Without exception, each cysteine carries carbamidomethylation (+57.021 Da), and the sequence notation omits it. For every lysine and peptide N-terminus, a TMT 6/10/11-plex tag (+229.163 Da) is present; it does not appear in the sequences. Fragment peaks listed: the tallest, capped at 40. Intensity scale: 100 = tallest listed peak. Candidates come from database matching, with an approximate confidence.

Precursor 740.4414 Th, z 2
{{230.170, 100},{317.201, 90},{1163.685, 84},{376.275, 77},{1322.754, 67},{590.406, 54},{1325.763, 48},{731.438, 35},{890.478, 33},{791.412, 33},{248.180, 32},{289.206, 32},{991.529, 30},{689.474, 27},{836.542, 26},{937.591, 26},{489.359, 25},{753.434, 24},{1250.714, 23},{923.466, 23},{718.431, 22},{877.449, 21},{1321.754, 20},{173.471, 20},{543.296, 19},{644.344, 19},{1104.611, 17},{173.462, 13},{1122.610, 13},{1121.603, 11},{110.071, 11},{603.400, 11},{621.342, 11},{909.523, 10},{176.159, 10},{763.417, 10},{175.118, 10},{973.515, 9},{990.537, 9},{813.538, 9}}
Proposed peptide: SPETFVTIK - 0.99
Modifications: only the fixed ones | Elemental formula: C63[13C]8H116N12[15N]2O19 | Calculated monoisotopic mass: 1478.8750 Da | Precursor mass error: -4.6 ppm | Bond coverage: 7 of 8 | Organism: Chaetomium thermophilum | Order taken from the database: P2-E3
Explained peaks:
* 376.275 = y1
* 489.359 = y2
* 590.406 = y3
* 689.474 = y4
* 836.542 = y5
* 937.591 = y6
* 1163.685 = y8
* 317.201 = b1
* 543.296 = b3
* 644.344 = b4
* 791.412 = b5
* 890.478 = b6
* 991.529 = b7
* 1104.611 = b8
* 973.515 = b7-H2O
* 289.206 = a1
* 763.417 = a5
* 731.438 = p-H2O++
* 230.170 = whole tag

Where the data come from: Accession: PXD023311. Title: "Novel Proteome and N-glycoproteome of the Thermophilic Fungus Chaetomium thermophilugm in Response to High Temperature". Source organism: Thermochaetoides thermophila. Sample details: strain: CGMCC 3.17990; material: mycelium; medium: CCM medium; time: 3 days growth; temperature: 30, 50 and 55 °C mixed in one TMT set; fraction: 11. The proteins were cleaved with trypsin. How were the spectra acquired? On Q Exactive Plus, using HCD.